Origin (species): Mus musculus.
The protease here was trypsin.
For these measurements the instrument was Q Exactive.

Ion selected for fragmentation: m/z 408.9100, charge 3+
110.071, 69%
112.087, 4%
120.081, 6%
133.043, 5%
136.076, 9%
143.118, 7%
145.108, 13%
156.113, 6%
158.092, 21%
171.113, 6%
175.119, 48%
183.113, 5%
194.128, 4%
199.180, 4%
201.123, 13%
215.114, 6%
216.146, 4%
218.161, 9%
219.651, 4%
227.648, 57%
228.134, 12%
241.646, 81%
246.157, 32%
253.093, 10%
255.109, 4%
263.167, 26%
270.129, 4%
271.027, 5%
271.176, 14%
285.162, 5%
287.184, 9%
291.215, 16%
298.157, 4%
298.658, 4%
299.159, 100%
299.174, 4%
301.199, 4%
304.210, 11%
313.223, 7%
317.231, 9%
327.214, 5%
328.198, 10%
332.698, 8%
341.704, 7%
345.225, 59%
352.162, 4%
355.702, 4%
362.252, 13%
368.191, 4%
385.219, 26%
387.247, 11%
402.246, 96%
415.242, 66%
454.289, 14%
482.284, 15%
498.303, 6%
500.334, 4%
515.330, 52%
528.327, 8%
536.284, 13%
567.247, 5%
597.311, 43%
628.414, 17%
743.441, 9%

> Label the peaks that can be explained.
| m/z | ion |
|---|---|
| 175.119 | y1 +R |
| 402.246 | y4 +GGL |
| 515.330 | y5 +I |
| 628.414 | y6 +L |
| 743.441 | y7 +D |
| 246.157 | b1 +[iTRAQ4plex]-T |
| 345.225 | b2 +V |
| 482.284 | b3 +H |
| 241.646 | b3++ |
| 597.311 | b4 +D |
| 299.159 | b4++ |
| 355.702 | b5++ +L |
| 158.092 | y1-NH3 |
| 271.176 | y2-NH3 |
| 328.198 | y3-NH3 |
| 385.219 | y4-NH3 |
| 498.303 | y5-NH3 |
| 327.214 | b2-H2O |
| 218.161 | a1 |
| 317.231 | a2 |
| 454.289 | a3 |
| 143.118 | internal-IG-CO |
| 171.113 | internal-IG |
| 228.134 | internal-IGG |
| 253.093 | internal-HD |
| 352.162 | internal-VHD |
| 110.071 | immonium H |
| 112.087 | immonium R-NH3 |
| 145.108 | whole tag |

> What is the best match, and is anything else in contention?
  [iTRAQ4plex]-TVHDLIGGLR (99%)

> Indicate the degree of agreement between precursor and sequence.
Since the calculated m/z is 408.9109, the error works out to -2.1 ppm.

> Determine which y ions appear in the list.
y1, y4, y5, y6 and y7.

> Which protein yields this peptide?
Profilin-3 (Pfn3, Q9DAD6), residues 124 to 133.

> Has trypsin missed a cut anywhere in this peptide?
Missed sites: 0.